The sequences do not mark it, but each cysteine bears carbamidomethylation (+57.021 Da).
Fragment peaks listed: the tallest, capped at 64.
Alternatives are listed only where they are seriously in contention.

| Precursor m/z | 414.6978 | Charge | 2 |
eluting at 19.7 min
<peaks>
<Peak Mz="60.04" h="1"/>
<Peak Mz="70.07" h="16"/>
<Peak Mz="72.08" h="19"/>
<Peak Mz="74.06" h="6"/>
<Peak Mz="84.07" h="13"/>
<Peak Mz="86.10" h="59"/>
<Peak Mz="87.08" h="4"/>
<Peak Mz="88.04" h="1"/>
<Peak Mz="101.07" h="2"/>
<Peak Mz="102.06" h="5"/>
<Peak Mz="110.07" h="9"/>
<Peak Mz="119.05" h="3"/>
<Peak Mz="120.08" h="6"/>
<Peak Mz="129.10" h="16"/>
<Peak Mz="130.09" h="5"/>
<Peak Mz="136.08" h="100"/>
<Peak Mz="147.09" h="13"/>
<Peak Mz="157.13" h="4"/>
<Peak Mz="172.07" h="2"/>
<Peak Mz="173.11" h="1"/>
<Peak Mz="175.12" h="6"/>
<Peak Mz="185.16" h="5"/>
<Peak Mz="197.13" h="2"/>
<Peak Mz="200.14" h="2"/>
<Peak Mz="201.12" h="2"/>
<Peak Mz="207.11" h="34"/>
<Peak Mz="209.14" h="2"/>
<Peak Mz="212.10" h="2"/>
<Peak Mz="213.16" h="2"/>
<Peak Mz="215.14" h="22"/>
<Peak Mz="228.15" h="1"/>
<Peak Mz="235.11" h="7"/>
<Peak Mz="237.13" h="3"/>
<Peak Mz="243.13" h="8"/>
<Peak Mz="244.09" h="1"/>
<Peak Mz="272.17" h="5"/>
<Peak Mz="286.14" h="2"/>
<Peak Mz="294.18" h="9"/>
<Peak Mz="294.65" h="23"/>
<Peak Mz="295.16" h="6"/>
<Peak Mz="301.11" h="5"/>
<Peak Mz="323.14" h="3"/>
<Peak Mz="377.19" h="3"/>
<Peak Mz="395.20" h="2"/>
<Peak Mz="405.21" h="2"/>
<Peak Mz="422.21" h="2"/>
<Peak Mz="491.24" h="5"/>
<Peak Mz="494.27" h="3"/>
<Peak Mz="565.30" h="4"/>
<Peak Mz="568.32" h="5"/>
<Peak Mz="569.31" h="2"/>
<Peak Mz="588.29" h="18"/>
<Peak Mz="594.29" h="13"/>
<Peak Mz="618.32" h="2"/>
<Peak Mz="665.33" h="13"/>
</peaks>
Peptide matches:
1) YAGNEFK: probable, 85%
PTMs: none; Calculated mass: 827.3814 Da; Bond coverage: 3 of 6; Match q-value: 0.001; Measured neutral mass: 827.381 Da; Order not fixed by the main ion series: G3-E5, F6-K7
Assigned peaks:
136.08  Y immonium
207.11  a2
594.29  y5
665.33  y6
294.18  y2
235.11  b2
120.08  F immonium
301.11  int. GNE
102.06  E immonium
405.21  y3-H2O

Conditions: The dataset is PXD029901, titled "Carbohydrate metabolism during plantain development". Organism of origin: Musa AAB Group. Experimental condition: material: fruit pulp; extract: phenol extraction, ammonium acetate precipitation, tryptic digest. Protease: trypsin. Instrument used: Q Exactive.